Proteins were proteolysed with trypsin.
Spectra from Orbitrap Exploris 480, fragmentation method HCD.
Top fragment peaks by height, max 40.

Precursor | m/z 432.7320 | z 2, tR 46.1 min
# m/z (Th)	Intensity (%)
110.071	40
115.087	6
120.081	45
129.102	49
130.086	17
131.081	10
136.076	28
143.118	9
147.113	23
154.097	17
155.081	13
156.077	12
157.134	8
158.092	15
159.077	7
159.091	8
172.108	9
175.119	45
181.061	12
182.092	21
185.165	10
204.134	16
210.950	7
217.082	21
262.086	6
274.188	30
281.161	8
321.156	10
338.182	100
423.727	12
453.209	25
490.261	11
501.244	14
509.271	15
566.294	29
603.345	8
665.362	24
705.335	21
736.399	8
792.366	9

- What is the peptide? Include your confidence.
  QAVLDYR
Match confidence: confident

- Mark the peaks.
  {"y1": 175.119, "y2": 338.182, "y3": 453.209, "y4": 566.294, "y5": 665.362, "y6": 736.399, "y1-NH3": 158.092, "y2-NH3": 321.156, "b2-H2O": 182.092, "b3-H2O": 281.161, "b5-H2O": 509.271, "a2": 172.108, "p-H2O++": 423.727, "immonium Y": 136.076}

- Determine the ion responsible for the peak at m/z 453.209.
  The signal at m/z 453.209 is annotated y3: the last 3 residues (DYR), charge 1+.